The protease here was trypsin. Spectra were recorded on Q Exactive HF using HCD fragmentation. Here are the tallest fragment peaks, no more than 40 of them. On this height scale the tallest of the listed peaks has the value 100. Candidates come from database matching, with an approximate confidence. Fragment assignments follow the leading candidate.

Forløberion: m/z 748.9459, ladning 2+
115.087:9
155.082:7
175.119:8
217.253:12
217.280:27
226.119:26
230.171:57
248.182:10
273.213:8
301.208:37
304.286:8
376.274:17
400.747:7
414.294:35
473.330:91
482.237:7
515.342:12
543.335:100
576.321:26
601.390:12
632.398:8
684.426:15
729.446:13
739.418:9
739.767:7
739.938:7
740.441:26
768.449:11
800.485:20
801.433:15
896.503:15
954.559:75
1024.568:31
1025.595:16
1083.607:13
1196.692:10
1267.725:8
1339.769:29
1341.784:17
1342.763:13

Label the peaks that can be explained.
internal-PQ 226.119 | cleaved tag 230.171 | a1 273.213 | b1 301.208 | y1 376.274 | b2 414.294 | y2 473.330 | internal-PQQQ 482.237 | a3 515.342 | b3 543.335 | y3 601.390 | y4 729.446 | precursor-18^2+ 739.938 | precursor-17^2+ 740.441 | b5 768.449 | b6 896.503 | y6 954.559 | b7 1024.568 | y7 1083.607 | y8 1196.692

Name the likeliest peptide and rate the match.
[TMT6plex]-AIEPQQQPK[TMT6plex]
Confidence in the match: near certain, 99%